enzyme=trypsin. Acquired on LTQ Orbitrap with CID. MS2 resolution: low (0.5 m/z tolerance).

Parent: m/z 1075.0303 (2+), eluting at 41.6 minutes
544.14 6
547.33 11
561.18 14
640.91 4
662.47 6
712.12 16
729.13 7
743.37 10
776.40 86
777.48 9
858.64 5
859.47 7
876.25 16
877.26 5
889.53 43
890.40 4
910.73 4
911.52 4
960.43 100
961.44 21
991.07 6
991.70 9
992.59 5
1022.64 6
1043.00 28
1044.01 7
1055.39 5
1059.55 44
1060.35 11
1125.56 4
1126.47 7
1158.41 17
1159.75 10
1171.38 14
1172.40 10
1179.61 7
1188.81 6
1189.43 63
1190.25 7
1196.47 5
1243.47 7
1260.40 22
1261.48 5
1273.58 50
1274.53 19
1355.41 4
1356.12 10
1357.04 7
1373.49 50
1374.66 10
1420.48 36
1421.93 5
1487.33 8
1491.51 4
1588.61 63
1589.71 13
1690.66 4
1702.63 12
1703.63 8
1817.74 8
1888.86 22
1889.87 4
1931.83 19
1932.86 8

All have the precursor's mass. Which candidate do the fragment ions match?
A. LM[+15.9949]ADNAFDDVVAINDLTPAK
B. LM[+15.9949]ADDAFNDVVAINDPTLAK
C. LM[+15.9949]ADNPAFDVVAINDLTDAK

Candidate C: LM[+15.9949]ADNPAFDVVAINDLTDAK.

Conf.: 0.99
Labelled peaks:
b5-NH3 544.14
y5 547.33
b5 561.18
y6 662.47
b7-NH3 712.12
b7 729.13
y7 776.40
y7 13C 777.48
b8-NH3 859.47
b8 876.25
b8 13C 877.26
y8 889.53
y8 13C 890.40
y9 960.43
y9 13C 961.44
y10 1059.55
y11 1158.41
b11-H2O 1171.38
b11-H2O 13C 1172.40
b11 1189.43
b11 13C 1190.25
b12-NH3 1243.47
b12 1260.40
b12 13C 1261.48
y12 1273.58
y12 13C 1274.53
b13-H2O 1355.41
b13 1373.49
b13 13C 1374.66
y13 1420.48
y14 1491.51
y15 1588.61
y15 13C 1589.71
y16 1702.63
y16 13C 1703.63
y17 1817.74
y18 1888.86
y18 13C 1889.87
b18 1931.83
b18 13C 1932.86